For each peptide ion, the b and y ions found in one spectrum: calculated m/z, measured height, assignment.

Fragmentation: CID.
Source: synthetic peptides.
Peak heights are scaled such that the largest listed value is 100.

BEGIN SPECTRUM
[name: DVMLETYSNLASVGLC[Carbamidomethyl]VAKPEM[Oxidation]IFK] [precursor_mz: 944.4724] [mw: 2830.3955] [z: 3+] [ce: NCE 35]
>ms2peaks
346.143 8.00 b3, 459.227 7.00 b4, 490.268 2.00 y8^2, 539.802 1.00 y9^2, 554.301 3.00 y4
588.270 9.00 b5, 619.817 3.00 y10^2, 676.359 3.00 y11^2, 683.343 2.00 y5, 689.317 8.00 b6
704.870 16.00 y12^2, 754.404 4.00 y13^2, 780.396 13.00 y6, 797.920 21.00 y14^2, 833.439 18.99 y15^2
852.381 9.00 b7, 889.981 5.00 y16^2, 908.491 5.00 y7, 979.528 2.00 y8, 990.518 75.00 y18^2
1026.511 3.00 b19^2, 1053.456 2.00 b9, 1072.050 58.01 y19^2, 1075.037 8.00 b20^2, 1078.597 2.00 y9
1122.574 100.00 y20^2, 1139.558 3.00 b21^2, 1166.540 5.00 b10, 1187.095 91.02 y21^2, 1213.076 1.00 b22^2
1237.577 5.00 b11, 1238.627 4.00 y10, 1243.637 36.01 y22^2, 1269.618 2.00 b23^2, 1309.157 15.00 y23^2
1324.609 1.00 b12, 1343.152 2.00 b24^2, 1351.711 2.00 y11, 1423.677 2.00 b13, 1594.833 1.00 y14
END SPECTRUM

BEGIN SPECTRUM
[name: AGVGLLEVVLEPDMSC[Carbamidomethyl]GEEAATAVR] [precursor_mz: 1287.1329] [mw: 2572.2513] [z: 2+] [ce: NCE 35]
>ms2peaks
588.346 1.00 y6, 640.366 2.00 b7, 717.389 1.00 y7, 739.435 7.00 b8, 838.503 9.00 b9
868.385 2.00 y16^2, 903.453 2.00 y9, 951.587 10.00 b10, 967.453 5.00 y18^2, 1063.484 7.00 y10
1080.630 26.00 b11, 1145.059 1.00 y21^2, 1150.516 5.00 y11, 1223.104 1.00 y23^2, 1396.583 2.00 y13
1493.636 100.00 y14, 1622.678 22.00 y15, 1735.763 14.00 y16, 1834.831 7.00 y17, 1933.899 2.00 y18
END SPECTRUM

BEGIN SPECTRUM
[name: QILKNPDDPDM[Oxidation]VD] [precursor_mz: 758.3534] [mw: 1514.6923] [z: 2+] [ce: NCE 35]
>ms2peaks
242.150 7.00 b2, 355.234 9.00 b3, 380.149 3.00 y3, 483.329 8.00 b4, 495.176 2.00 y4
511.269 5.00 b9^2, 568.783 4.00 b10^2, 581.240 10.00 y10^2, 592.228 77.00 y5, 597.372 15.00 b5
637.782 4.00 y11^2, 642.300 18.99 b11^2, 691.835 100.00 b12^2, 694.425 7.00 b6, 707.255 25.00 y6
809.452 9.00 b7, 822.282 3.00 y7, 919.335 39.99 y8, 924.479 37.99 b8, 1021.531 2.00 b9
1033.378 35.01 y9, 1136.558 3.00 b10, 1161.473 15.00 y10, 1274.557 17.00 y11
END SPECTRUM

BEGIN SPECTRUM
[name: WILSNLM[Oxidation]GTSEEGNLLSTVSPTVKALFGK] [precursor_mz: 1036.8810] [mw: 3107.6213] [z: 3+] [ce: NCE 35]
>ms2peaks
300.171 3.00 b2, 413.255 7.00 b3, 464.287 2.00 y4, 480.797 3.00 y9^2, 500.287 3.00 b4
524.313 5.00 y10^2, 573.848 2.00 y11^2, 614.330 6.00 b5, 663.419 5.00 y6, 667.888 10.00 y13^2
724.430 5.00 y14^2, 727.414 10.00 b6, 762.487 3.00 y7, 780.972 4.00 y15^2, 837.993 4.00 y16^2
863.535 5.00 y8, 866.504 15.00 y17^2, 874.449 11.00 b7, 931.025 14.00 y18^2, 931.471 40.99 b8
960.588 21.00 y9, 995.546 9.00 y19^2, 1047.620 22.00 y10, 1089.586 18.01 y21^2, 1118.097 50.98 y22^2
1119.550 11.00 b10, 1146.688 8.00 y11, 1191.615 89.01 y23^2, 1247.736 32.01 y12, 1248.593 48.00 b11
1287.660 8.00 b24^2, 1305.178 46.00 y25^2, 1323.178 4.00 b25^2, 1334.768 26.00 y13, 1348.694 100.00 y26^2
1377.635 2.00 b12, 1379.720 4.00 b26^2, 1405.236 87.01 y27^2, 1434.657 14.00 b13, 1447.852 10.00 y14
1461.778 6.00 y28^2, 1481.765 4.00 b28^2, 1548.700 2.00 b14, 1661.784 1.00 b15, 1732.000 2.00 y17
1774.868 2.00 b16
END SPECTRUM

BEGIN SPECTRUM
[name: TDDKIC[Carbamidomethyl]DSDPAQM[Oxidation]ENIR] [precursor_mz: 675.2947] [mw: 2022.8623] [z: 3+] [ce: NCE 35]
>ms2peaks
217.082 2.00 b2, 288.203 5.00 y2, 332.109 2.00 b3, 339.666 2.00 y5^2, 402.246 6.00 y3
403.695 15.00 y6^2, 424.676 2.00 b7^2, 439.213 2.00 y7^2, 460.204 6.00 b4, 468.192 2.00 b8^2
487.740 100.00 y8^2, 525.706 16.00 b9^2, 531.289 16.00 y4, 545.253 14.00 y9^2, 573.288 11.00 b5
574.232 8.00 b10^2, 588.769 6.00 y10^2, 609.751 18.01 b11^2, 646.283 15.00 y11^2, 678.324 1.00 y5
726.298 12.00 y12^2, 733.319 11.00 b6, 747.298 12.00 b13^2, 782.840 2.00 y13^2, 806.383 23.00 y6
811.819 6.00 b14^2, 846.888 2.00 y14^2, 848.345 8.00 b7, 868.841 5.00 b15^2, 877.420 9.00 y7
904.401 12.00 y15^2, 925.383 10.00 b16^2, 935.378 8.00 b8, 974.472 14.00 y8, 1050.404 60.01 b9
1089.499 2.00 y9, 1218.494 7.00 b11
END SPECTRUM

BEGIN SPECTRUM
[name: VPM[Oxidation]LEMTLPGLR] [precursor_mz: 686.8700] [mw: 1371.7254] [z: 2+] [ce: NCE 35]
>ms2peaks
328.708 2.00 y6^2, 344.164 2.00 b3, 345.224 2.00 y3, 442.277 50.00 y4, 457.248 5.00 b4
458.750 3.00 y8^2, 515.292 2.00 y9^2, 555.361 25.00 y5, 586.291 12.00 b5, 588.809 9.00 y10^2
637.336 100.00 y11^2, 656.409 26.00 y6, 717.331 8.00 b6, 787.449 29.00 y7, 818.379 5.00 b7
916.492 24.00 y8, 931.463 12.00 b8, 1028.516 1.00 b9, 1029.576 16.00 y9, 1176.612 8.00 y10
1198.621 2.00 b11
END SPECTRUM